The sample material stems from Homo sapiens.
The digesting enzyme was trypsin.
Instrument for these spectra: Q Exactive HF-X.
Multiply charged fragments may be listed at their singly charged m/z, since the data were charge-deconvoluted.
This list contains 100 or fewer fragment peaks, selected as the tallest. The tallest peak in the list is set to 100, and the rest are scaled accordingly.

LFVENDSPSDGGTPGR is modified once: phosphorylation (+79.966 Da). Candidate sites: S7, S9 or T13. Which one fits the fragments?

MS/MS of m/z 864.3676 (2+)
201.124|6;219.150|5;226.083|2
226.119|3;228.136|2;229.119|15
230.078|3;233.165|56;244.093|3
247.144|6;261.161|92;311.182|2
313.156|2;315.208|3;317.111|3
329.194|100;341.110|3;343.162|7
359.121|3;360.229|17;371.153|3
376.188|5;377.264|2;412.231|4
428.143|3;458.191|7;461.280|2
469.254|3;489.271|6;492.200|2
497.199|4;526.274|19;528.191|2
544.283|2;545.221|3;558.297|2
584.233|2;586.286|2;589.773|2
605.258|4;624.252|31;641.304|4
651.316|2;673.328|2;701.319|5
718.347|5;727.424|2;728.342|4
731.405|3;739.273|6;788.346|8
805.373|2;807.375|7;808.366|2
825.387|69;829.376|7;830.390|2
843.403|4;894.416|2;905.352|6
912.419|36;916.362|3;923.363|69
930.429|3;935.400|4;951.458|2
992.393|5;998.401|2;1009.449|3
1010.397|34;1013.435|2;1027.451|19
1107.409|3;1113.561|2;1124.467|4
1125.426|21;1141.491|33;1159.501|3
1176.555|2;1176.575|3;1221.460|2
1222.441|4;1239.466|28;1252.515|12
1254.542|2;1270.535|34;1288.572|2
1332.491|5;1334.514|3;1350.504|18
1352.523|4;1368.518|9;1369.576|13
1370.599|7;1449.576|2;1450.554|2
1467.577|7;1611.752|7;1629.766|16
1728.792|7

The location is T13: LFVENDSPSDGGT[+79.9663]PGR. Compatible with y_6 at 624.252 and y_7 at 739.273: T13. Not compatible: S9. Take y_6 at 624.252, y_7 at 739.273 and y_9 at 923.363: this evidence fits T13 and not S7.

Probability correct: 99%
Assigned peaks:
* 201.124 = internal VE-CO
* 219.150 = internal FV-CO
* 226.083 = internal EN-H2O
* 229.119 = internal VE
* 230.078 = internal ND
* 233.165 = a_2
* 244.093 = internal EN
* 247.144 = internal FV
* 261.161 = b_2
* 311.182 = y_3-H2O
* 317.111 = internal NDS
* 329.194 = y_3
* 341.110 = internal END-H2O
* 343.162 = internal VEN
* 359.121 = internal END
* 360.229 = b_3
* 376.188 = internal FVE
* 412.231 = y_4-H3PO4
* 458.191 = internal VEND
* 461.280 = a_4
* 469.254 = y_5-H3PO4
* 489.271 = b_4
* 492.200 = y_4-H2O
* 526.274 = y_6-H3PO4
* 586.286 = b_5-NH3
* 624.252 = y_6
* 641.304 = y_7-H3PO4
* 701.319 = b_6-NH3
* 718.347 = b_6
* 739.273 = y_7
* 788.346 = b_7-NH3
* 805.373 = b_7
* 825.387 = y_9-H3PO4
* 905.352 = y_9-H2O
* 912.419 = y_10-H3PO4
* 923.363 = y_9
* 992.393 = y_10-H2O
* 1010.397 = y_10
* 1027.451 = y_11-H3PO4
* 1107.409 = y_11-H2O
* 1125.426 = y_11
* 1141.491 = y_12-H3PO4
* 1221.460 = y_12-H2O
* 1222.441 = y_12-NH3
* 1239.466 = y_12
* 1270.535 = y_13-H3PO4
* 1350.504 = y_13-H2O
* 1368.518 = y_13
* 1449.576 = y_14-H2O
* 1450.554 = y_14-NH3
* 1467.577 = y_14